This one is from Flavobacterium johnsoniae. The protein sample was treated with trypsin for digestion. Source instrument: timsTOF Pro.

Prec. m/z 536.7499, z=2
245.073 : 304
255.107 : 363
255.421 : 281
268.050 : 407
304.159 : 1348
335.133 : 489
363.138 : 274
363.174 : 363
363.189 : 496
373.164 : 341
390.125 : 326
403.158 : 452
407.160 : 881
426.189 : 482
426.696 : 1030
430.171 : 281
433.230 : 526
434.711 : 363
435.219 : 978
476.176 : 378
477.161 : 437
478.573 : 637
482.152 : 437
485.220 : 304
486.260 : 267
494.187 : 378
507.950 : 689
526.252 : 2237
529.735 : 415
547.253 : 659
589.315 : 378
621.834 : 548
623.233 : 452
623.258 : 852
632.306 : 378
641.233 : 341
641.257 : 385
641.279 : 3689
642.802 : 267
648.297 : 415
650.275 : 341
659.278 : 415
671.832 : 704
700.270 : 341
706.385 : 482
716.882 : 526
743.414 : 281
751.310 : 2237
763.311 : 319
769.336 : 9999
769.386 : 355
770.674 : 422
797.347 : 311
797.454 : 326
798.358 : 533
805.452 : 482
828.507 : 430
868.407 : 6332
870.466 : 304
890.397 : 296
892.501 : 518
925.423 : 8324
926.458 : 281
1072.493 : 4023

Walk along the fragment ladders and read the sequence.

The neutral mass is 1071.485 Da for the 2+ precursor at m/z 536.7499.

y series read C-terminus first; origin at water plus a proton (19.018):
y ion 363.189: +344.171 = a gap of unknown composition
y ion 526.252: +163.063 = Y
y ion 641.279: +115.027 = D
y ion 769.336: +128.057 = Q
y ion 868.407: +99.071 = V
y ion 925.423: +57.016 = G
Remainder from the last y ion to MH+: 147.07 = F

The b series goes from the N-terminus, and its starting value is a proton (1.007):
b ion 547.253: +546.246 = a gap of unknown composition
b ion 797.347: +250.094 = a gap, perhaps S + Y
Subtract the last b ion from the whole peptide (MH+, less water): 257.13 = a gap, perhaps A + W, or E + K, or R + T

b 797.347 plus y 363.189 differs from the neutral mass plus two protons by 87.04 = S

Putting the steps together: FGVQDYS(257.13 Da). This is not a full sequence.

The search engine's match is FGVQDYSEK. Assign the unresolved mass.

257.13 = EK (calculated 257.138)
Total: 1071.487 Da calculated, 1071.485 Da from the precursor.

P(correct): 0.99
Peaks accounted for:
- 363.189: y3
- 526.252: y4
- 641.279: y5
- 769.336: y6
- 868.407: y7
- 434.711: y7++
- 925.423: y8
- 547.253: b5
- 797.347: b7
- 426.189: y7-NH3++
- 1072.493: prec
- 407.160: int. QDY
- 494.187: int. QDYS